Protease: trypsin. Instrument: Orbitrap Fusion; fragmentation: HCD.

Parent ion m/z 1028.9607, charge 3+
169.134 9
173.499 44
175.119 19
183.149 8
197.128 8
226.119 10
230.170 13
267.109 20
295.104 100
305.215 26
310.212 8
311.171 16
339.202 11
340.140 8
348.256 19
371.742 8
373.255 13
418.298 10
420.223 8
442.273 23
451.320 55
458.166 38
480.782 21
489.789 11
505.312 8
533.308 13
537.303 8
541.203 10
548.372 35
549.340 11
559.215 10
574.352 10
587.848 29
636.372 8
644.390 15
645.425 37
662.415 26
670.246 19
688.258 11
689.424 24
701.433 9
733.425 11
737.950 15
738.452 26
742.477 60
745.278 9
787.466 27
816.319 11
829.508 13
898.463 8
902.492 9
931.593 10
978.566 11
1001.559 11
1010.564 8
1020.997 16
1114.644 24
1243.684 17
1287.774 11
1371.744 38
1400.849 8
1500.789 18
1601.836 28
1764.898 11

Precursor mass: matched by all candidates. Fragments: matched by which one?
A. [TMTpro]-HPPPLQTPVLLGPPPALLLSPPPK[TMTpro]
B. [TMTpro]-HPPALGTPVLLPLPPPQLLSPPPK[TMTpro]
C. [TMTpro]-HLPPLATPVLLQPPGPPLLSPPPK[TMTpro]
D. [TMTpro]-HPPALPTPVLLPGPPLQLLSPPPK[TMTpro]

Pick B, [TMTpro]-HPPALGTPVLLPLPPPQLLSPPPK[TMTpro].

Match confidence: 99%
Assignments: 451.32 (y1); 548.37 (y2); 645.43 (y3); 742.48 (y4); 371.74 (y4^2+); 829.51 (y5); 689.42 (y10^2+); 737.95 (y11^2+); 442.27 (b1); 636.37 (b3); 978.57 (b7); 489.79 (b7^2+); 587.85 (b9^2+); 1287.77 (b10); 644.39 (b10^2+); 1400.85 (b11); 480.78 (b7-H2O^2+); 310.21 (int(PVL)); 339.20 (int(PQL)); 420.22 (int(PPPQ)); 533.31 (int(PPPQL)); 537.30 (int(PPALGT)); 549.34 (int(PPQLL)); 305.22 (tag ion); 738.45 (y11^2+ iso1)